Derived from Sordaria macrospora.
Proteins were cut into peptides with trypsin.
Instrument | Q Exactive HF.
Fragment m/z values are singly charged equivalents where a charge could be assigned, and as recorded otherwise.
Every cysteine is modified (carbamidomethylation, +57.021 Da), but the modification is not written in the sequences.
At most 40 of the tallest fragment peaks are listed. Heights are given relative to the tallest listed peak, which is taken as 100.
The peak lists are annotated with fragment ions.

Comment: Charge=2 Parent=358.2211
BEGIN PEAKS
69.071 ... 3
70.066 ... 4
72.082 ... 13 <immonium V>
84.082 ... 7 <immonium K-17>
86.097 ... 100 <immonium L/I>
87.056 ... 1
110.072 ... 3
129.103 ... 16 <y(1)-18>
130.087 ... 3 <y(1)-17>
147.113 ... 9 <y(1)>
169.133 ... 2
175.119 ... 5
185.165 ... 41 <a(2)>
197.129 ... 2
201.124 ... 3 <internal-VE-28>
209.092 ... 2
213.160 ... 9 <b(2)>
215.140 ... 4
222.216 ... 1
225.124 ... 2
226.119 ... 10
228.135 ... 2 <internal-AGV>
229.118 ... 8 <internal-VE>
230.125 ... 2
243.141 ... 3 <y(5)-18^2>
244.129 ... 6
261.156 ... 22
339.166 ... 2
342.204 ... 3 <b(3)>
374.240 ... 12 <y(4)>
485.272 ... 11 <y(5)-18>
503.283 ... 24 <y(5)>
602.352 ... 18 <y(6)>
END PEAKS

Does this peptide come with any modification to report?
No modifications to list.

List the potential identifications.
LVEAGVK
Confidence in the match: highly likely
Runners-up: none close

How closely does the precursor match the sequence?
m/z calculated: 358.2211. Resulting error: +0.1 ppm.

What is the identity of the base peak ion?
m/z 86.097 corresponds to immonium L/I, i.e. the immonium ion of leucine or isoleucine.

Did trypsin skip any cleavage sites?
The peptide contains none.

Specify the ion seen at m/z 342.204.
The m/z 342.204 peak is b(3), meaning the first 3 residues (LVE), charge 1+.